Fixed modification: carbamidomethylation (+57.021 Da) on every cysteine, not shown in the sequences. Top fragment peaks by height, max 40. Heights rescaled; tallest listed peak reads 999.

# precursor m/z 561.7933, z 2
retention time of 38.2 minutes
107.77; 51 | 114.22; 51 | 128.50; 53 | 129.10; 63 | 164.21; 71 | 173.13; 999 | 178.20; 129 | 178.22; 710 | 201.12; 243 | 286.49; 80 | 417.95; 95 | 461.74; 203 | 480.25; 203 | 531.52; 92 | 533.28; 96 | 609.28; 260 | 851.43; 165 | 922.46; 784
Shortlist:
  SIAK[GG]EGFEK [0.99]
PTMs: a diglycine remnant of ubiquitin on K4; Molecular formula: C49H79N13O17; Calculated monoisotopic mass: 1121.5717 Da; Error: +0.3 ppm; Bond coverage: 4 of 8; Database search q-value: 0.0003; From protein: 60 kDa heat shock protein, mitochondrial (HSPD1, P10809); Position in protein: 122-130; Organism: Homo sapiens
Ion assignments: [(480.25, "y4"), (609.28, "y5"), (851.43, "y6"), (922.46, "y7"), (461.74, "y7++"), (201.12, "b2"), (129.10, "y1-H2O"), (173.13, "a2")]

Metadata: The sample analysed here came from Homo sapiens. Conditions of this sample: strain: HEK293T; material: cells; genotype: mysterin RING finger mutant (H4014N) overexpression; extract: K-ε-GG ubiquitin remnant peptide enrichment. The peptides result from digestion with trypsin. Fragmentation by HCD; spectra measured on Orbitrap Fusion Lumos.